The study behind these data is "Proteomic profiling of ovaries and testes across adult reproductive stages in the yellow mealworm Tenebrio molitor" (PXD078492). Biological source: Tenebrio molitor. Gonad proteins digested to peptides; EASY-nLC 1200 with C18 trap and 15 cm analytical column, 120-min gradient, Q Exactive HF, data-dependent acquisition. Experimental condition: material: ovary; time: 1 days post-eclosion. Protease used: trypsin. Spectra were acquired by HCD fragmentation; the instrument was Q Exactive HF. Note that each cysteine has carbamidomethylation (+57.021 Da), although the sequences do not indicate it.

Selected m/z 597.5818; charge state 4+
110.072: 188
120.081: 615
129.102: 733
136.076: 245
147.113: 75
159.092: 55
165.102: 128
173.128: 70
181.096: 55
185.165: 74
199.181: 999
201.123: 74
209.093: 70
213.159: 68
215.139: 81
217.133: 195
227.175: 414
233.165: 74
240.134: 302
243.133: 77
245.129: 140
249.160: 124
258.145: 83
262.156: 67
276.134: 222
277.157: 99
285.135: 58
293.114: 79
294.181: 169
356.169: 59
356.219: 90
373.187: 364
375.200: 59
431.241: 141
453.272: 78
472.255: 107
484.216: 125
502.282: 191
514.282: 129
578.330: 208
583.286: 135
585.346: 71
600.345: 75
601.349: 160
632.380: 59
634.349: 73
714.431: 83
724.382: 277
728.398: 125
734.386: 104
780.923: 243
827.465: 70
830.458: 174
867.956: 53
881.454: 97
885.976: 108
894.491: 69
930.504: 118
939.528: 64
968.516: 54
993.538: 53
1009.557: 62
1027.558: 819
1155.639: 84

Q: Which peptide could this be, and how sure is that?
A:
* LIEPFQVLYEKPSELVAHFK | confident

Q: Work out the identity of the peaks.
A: 199.181 a2, 1027.558 y9, 129.102 y1-H2O, 120.081 Imm-F, 227.175 b2, 373.187 internal-PFQ, 240.134 internal-EK-H2O, 724.382 y12++, 136.076 Imm-Y, 780.923 y13++, 276.134 internal-FQ, 578.330 y10++, 217.133 internal-PF-CO, 502.282 y4, 110.072 Imm-H, 830.458 y14++, 294.181 y2, 601.349 y5, 431.241 y3, 245.129 internal-PF, 514.282 y9++, 728.398 b6, 930.504 y8, 885.976 y15-NH3++, 472.255 internal-PFQV, 277.157 y2-NH3, 356.219 b3, 1155.639 y10, 258.145 internal-EK, 714.431 y6, 293.114 internal-YE, 453.272 b4, 243.133 y4-NH3++, 600.345 b5, 147.113 y1, 185.165 internal-VL-CO, 201.123 y5+++, 827.465 b7, 894.491 y15++, 213.159 internal-VL, 1009.557 y9-H2O, 375.200 internal-FQV, 285.135 internal-HF

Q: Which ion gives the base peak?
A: m/z 199.181 is due to a2, that is, the first 2 residues (LI), charge 1+, minus CO.

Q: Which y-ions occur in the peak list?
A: y1, y2, y3, y4, y5, y6, y8, y9, y10, y12, y13, y14 and y15.